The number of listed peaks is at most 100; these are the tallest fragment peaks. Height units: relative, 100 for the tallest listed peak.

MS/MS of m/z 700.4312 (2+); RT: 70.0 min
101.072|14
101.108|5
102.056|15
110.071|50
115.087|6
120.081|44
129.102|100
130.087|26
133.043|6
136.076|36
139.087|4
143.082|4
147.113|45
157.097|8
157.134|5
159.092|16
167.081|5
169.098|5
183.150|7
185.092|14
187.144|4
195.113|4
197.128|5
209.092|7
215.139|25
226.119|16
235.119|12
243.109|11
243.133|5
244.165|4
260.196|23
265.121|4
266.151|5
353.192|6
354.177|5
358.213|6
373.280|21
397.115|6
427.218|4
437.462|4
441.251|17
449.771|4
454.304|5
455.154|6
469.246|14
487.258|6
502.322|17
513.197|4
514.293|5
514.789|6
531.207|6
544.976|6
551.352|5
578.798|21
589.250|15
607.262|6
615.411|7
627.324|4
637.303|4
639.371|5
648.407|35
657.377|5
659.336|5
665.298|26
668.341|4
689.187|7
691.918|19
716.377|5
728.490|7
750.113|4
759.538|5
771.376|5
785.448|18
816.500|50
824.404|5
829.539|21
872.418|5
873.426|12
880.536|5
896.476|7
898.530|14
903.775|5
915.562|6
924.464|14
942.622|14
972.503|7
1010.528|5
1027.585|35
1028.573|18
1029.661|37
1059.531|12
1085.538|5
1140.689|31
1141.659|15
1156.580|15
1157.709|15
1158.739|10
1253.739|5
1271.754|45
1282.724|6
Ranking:
* KNQSLTLIELLK | 0.99
Formula: C63H114N16O19 | Theoretical neutral mass: 1398.8446 Da | Precursor error: +2.3 ppm | Bond coverage: 11 of 11 | Order taken from the database: none
Fragment assignments: y1 (147.113), y2 (260.196), y3 (373.280), y4 (502.322), y5 (615.411), y6 (728.490), y7 (829.539), y8 (942.622), y9 (1029.661), y10 (1157.709), y11 (1271.754), b7 (785.448), b8 (898.530), b8 2+ (449.771), b9 (1027.585), b9 2+ (514.293), b11 (1253.739), y1-H2O (129.102), y1-NH3 (130.087), y10-NH3 (1140.689), b2-NH3 (226.119), b3-H2O (353.192), b3-NH3 (354.177), b8-H2O (880.536), b8-NH3 2+ (441.251), a1 (101.108), p-NH3 2+ (691.918), imm. Q (101.072), imm. E (102.056)

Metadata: The biological material was derived from Homo sapiens. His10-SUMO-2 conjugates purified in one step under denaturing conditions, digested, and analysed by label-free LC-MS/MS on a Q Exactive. Enzyme: trypsin. Fragmentation technique: HCD.